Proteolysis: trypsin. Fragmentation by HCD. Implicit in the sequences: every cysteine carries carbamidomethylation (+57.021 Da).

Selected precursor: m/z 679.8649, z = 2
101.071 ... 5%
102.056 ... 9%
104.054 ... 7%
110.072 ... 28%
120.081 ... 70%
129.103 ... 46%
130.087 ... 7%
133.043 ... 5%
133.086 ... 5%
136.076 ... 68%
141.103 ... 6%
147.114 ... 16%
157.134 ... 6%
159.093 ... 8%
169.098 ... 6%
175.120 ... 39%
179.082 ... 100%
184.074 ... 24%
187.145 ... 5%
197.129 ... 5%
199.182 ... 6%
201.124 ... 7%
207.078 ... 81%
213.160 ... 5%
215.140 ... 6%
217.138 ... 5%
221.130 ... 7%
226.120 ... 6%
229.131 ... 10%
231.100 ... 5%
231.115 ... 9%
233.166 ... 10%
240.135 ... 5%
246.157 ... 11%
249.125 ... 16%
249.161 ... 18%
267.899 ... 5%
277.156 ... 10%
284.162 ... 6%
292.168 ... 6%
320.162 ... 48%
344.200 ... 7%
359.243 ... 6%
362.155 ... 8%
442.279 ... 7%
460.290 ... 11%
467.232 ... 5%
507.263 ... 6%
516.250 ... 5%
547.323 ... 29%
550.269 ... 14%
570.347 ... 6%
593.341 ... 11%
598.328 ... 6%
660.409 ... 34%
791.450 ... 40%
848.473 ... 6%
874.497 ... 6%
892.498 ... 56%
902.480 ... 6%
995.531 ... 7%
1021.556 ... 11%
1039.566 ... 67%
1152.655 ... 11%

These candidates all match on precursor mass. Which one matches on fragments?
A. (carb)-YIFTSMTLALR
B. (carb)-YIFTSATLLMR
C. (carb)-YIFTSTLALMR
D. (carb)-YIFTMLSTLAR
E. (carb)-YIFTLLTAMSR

(carb)-YIFTMLSTLAR, option D.

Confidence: 99%
What each peak is: 175.120 is y1+ | 246.157 is y2+ | 359.243 is y3+ | 460.290 is y4+ | 547.323 is y5+ | 660.409 is y6+ | 791.450 is y7+ | 892.498 is y8+ | 1039.566 is y9+ | 1152.655 is y10+ | 207.078 is b1+ | 320.162 is b2+ | 467.232 is b3+ | 229.131 is y2-NH3+ | 442.279 is y4-H2O+ | 1021.556 is y9-H2O+ | 550.269 is b4-H2O+ | 179.082 is a1+ | 292.168 is a2+ | 187.145 is internal TL-CO | 197.129 is internal TL-H2O | 201.124 is internal LS | 215.140 is internal TL | 221.130 is internal FT-CO | 231.115 is internal FT-H2O | 249.125 is internal FT | 104.054 is imm(M) | 120.081 is imm(F) | 136.076 is imm(Y)